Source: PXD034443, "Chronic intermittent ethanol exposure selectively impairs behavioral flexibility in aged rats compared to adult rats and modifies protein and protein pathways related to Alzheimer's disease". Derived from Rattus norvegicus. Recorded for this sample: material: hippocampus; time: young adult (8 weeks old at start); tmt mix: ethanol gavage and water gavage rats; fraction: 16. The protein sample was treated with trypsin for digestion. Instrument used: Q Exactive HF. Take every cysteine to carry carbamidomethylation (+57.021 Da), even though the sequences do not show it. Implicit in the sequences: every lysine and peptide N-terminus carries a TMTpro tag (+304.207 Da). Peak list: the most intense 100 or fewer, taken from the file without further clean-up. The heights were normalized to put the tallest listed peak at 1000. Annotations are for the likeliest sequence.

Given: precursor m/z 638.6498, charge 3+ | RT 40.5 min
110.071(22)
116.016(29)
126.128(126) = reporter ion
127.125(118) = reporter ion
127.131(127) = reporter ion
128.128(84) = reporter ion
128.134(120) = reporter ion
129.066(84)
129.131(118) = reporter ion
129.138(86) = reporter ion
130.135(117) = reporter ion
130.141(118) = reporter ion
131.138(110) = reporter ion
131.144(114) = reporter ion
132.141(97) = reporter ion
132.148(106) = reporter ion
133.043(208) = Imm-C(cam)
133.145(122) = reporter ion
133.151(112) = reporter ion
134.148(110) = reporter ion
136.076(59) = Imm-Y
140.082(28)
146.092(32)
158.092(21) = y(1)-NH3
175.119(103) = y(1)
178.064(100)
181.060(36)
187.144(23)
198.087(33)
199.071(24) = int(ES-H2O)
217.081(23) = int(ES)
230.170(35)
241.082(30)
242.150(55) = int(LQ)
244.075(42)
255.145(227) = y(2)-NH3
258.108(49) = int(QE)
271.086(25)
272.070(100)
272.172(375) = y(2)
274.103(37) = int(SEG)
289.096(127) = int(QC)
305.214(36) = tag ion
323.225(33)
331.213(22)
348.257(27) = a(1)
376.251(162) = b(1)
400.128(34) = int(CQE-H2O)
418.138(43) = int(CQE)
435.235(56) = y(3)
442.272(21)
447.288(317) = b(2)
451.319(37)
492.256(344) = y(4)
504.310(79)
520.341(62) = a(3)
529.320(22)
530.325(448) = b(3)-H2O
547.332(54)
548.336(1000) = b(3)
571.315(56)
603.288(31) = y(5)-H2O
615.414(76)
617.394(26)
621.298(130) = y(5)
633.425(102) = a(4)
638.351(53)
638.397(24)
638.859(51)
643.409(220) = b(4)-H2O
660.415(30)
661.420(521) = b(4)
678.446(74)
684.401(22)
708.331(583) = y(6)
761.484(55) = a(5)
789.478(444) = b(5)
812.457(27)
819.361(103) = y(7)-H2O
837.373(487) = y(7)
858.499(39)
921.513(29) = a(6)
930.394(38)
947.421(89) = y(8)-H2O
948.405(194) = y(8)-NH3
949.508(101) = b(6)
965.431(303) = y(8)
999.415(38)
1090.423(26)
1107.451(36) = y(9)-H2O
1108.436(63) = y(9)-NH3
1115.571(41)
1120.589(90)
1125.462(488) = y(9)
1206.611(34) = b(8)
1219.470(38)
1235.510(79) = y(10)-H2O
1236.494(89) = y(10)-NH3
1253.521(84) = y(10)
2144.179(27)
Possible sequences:
1. AATLQCQESEGYPR, high
Chemical formula: C74[13C]7H129N21[15N]2O28S | Precursor mass error: +0.1 ppm | Source protein: Junctional adhesion molecule C (Jam3, Q68FQ2) | Neutral mass: 1912.928 Da